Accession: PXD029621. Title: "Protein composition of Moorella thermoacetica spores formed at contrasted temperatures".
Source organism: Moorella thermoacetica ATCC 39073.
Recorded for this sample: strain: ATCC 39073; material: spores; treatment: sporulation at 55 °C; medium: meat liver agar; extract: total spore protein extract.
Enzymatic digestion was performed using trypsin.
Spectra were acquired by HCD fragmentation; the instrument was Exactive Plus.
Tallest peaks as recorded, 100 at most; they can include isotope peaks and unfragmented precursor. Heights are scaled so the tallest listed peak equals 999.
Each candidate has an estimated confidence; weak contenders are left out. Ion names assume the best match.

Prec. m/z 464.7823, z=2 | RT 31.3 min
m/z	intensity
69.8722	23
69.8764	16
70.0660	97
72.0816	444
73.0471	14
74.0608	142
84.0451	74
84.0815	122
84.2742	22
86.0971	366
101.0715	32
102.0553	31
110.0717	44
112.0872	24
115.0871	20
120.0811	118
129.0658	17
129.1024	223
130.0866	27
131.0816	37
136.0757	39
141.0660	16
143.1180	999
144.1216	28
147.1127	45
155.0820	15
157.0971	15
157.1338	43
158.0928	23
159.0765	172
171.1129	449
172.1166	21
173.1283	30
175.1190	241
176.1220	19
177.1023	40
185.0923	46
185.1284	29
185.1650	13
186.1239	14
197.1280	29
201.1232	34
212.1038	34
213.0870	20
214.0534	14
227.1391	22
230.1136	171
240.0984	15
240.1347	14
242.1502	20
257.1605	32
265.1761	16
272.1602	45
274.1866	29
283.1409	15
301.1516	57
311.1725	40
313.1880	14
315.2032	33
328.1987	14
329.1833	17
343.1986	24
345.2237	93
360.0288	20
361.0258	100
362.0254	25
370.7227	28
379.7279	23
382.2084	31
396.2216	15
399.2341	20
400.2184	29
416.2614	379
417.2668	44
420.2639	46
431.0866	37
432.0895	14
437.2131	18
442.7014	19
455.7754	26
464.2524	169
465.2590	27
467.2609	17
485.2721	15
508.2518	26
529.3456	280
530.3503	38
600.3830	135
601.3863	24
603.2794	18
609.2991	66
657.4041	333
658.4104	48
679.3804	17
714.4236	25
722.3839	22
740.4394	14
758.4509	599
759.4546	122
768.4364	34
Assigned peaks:
72.0816 → V immonium
74.0608 → T immonium
86.0971 → L/I immonium
101.0715 → GA-CO internal
112.0872 → R-NH3 immonium
129.0658 → GA internal
131.0816 → TG-CO internal
141.0660 → TG-H2O internal
143.1180 → a2+
144.1216 → a2+ 13C
157.1338 → AI-CO internal
158.0928 → y1-NH3+
159.0765 → TG internal
171.1129 → b2+
172.1166 → b2+ 13C
173.1283 → VT-CO internal
175.1190 → y1+
176.1220 → y1+ 13C
185.1284 → AI internal
201.1232 → VT internal
212.1038 → TGA-H2O internal
230.1136 → TGA internal
242.1502 → GAI internal
257.1605 → y2-NH3+
265.1761 → y5++
272.1602 → b3+
274.1866 → y2+
311.1725 → b4-H2O+
313.1880 → GAIA internal
328.1987 → y3-NH3+
329.1833 → b4+
343.1986 → TGAI internal
345.2237 → y3+
370.7227 → y8-H2O++
379.7279 → y8++
382.2084 → b5-H2O+
399.2341 → y4-NH3+
400.2184 → b5+
416.2614 → y4+
417.2668 → y4+ 13C
455.7754 → parent-H2O++
529.3456 → y5+
530.3503 → y5+ 13C
600.3830 → y6+
601.3863 → y6+ 13C
657.4041 → y7+
658.4104 → y7+ 13C
740.4394 → y8-H2O+
758.4509 → y8+
759.4546 → y8+ 13C
Proposed sequence: AVTGAIAAVR
Confidence in the match: secure
PTMs: none; Elemental formula: C40H73N13O12; Error: -0.1 ppm; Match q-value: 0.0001; Precursor neutral mass: 927.550 Da; Stretches of unproven order: A1-V2
Apparently also in the isolation window: SKDDKVITAFDR/3 at m/z 465.58, with y3+ 437.2131, y4+ 508.2518, y5+ 609.2991, y6+ 722.3839